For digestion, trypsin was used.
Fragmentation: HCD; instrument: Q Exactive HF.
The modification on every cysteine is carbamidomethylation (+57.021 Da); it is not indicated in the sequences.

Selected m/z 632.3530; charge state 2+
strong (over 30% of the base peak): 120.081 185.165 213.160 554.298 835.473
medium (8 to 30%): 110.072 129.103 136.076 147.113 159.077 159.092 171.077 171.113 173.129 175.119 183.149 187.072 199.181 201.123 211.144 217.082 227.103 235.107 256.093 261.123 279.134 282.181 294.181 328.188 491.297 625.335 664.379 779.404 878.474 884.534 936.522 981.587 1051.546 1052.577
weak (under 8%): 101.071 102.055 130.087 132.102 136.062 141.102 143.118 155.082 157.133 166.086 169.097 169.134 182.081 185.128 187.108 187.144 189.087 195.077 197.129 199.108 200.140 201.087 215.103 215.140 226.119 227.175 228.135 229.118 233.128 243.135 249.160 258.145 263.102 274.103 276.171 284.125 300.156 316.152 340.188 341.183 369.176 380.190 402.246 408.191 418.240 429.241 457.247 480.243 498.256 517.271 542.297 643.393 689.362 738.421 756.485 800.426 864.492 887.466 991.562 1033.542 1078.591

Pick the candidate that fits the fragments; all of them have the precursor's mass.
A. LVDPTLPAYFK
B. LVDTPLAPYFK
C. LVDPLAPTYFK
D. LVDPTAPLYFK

B
Count of matched b and y ions: 9 for A, 12 for B, 7 for C and 8 for D.

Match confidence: 0.99
Peak labels: 120.081 is Imm-F, 129.103 is y1-H2O, 130.087 is y1-NH3, 136.076 is Imm-Y, 141.102 is internal AP-CO, 147.113 is y1, 157.133 is internal LA-CO, 169.097 is internal AP, 171.113 is internal TP-CO, 183.149 is internal PL-CO, 185.128 is internal LA, 185.165 is a2, 187.108 is internal VD-CO, 189.087 is internal DT-CO, 199.108 is internal TP, 211.144 is internal PL, 213.160 is b2, 215.103 is internal VD, 217.082 is internal DT, 233.128 is internal PY-CO, 261.123 is internal PY, 276.171 is y2-H2O, 282.181 is internal PLA, 294.181 is y2, 316.152 is internal VDT, 328.188 is b3, 408.191 is internal PYF, 418.240 is y7(2+), 457.247 is y3, 517.271 is y9-H2O(2+), 542.297 is internal PLAPY, 554.298 is y4, 625.335 is y5, 689.362 is internal PLAPYF, 738.421 is y6, 835.473 is y7, 936.522 is y8, 1033.542 is y9-H2O, 1051.546 is y9